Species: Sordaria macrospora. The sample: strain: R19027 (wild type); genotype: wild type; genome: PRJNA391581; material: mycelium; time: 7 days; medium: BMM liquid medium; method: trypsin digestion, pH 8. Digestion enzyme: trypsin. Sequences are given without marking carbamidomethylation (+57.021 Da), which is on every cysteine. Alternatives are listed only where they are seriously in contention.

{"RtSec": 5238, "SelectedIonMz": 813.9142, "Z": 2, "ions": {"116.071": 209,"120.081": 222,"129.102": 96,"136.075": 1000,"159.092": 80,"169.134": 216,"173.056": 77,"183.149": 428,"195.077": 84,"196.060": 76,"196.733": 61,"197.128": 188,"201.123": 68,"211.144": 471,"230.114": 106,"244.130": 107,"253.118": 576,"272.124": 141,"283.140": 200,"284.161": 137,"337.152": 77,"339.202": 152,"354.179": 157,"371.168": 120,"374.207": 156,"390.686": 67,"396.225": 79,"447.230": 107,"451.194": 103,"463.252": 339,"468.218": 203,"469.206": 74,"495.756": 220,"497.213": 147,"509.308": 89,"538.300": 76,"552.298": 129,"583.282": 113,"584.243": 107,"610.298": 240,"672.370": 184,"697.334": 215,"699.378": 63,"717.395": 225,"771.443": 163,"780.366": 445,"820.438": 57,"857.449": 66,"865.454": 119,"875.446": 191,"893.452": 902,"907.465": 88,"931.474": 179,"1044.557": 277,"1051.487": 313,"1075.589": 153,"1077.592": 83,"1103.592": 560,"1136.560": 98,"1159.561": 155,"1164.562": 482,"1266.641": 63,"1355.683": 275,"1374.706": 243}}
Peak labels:
253.118 → y2
463.252 → y4
1159.561 → y10
1355.683 → y12
173.056 → b2
272.124 → b3
1051.487 → b10
1164.562 → b11
1374.706 → b13
244.130 → a3
284.161 → int. PVS
374.207 → int. PLY
497.213 → int. PFHD
610.298 → int. PFHDI
120.081 → immonium F
136.075 → immonium Y
Call: DGVPVSPFHDIPLYA
Confidence in the match: 0.50
Precursor neutral mass: 1625.814 Da